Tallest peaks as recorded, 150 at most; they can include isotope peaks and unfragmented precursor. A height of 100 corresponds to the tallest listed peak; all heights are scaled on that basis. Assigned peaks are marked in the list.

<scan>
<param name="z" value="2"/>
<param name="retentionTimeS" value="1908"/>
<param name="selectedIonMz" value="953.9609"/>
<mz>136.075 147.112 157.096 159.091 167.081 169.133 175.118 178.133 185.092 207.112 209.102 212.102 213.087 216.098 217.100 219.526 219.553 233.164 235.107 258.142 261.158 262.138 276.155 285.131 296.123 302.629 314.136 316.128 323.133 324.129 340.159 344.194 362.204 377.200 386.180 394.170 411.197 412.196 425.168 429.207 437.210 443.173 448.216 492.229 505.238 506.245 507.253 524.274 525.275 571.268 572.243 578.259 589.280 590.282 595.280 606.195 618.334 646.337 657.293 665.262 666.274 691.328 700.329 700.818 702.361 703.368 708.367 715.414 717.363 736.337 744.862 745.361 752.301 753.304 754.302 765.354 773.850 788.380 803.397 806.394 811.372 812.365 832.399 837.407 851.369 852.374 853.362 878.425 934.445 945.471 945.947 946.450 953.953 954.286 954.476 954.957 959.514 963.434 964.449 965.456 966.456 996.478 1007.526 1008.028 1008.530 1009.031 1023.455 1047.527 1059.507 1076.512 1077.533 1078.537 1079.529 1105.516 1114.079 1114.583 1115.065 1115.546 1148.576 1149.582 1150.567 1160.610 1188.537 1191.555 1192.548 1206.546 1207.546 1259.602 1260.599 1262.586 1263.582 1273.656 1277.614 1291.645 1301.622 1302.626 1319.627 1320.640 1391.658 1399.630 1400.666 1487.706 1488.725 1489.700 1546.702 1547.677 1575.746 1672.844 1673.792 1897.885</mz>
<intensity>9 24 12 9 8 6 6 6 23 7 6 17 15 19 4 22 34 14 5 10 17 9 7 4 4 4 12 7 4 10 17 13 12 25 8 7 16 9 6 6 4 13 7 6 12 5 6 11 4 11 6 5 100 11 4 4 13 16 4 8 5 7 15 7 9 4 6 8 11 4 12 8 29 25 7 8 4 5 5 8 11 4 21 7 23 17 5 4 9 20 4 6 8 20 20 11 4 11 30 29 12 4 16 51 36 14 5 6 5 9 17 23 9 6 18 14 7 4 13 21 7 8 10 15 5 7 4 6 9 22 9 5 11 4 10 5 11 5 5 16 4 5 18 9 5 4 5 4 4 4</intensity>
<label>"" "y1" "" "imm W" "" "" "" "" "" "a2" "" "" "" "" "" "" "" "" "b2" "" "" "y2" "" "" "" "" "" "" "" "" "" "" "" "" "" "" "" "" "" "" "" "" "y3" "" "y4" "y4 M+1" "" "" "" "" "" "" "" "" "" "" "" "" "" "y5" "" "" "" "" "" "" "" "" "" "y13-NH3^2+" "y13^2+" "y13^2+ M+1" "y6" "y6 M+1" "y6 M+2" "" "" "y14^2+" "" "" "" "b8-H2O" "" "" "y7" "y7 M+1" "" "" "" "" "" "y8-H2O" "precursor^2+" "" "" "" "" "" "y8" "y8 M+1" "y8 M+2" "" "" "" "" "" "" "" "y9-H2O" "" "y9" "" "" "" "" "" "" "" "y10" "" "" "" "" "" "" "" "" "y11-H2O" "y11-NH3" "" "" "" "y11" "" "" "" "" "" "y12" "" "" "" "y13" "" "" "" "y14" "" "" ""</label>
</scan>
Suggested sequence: FSPSPNQ(deam)AIIVSC(cam)GWDK
ID confidence: 0.65
Runners-up: FSPSPN(deam)QAIIVSC(cam)GWDK, 0.20; another sequence or form, 0.15
The peaks do not settle the modification site.
Protein match: Activated protein kinase C receptor (RACK, Q7YST8); Residues: 165-181; Taxon: Plasmodium falciparum; Neutral mass: 1905.907 Da

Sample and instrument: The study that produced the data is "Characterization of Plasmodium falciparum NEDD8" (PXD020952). Source species: Plasmodium falciparum D10. Recorded for this sample: strain: D10; material: asexual erythrocytic stage parasites (saponin-isolated); genotype: expressing HA-tagged PfNEDD8; treatment: anti-HA immunoprecipitation; medium: RPMI1640-albumax in human erythrocytes; time: asynchronous culture; extract: anti-HA immunoprecipitate, in-gel trypsin digest. The digest was prepared with trypsin. MS/MS on Q Exactive HF, fragmentation by HCD.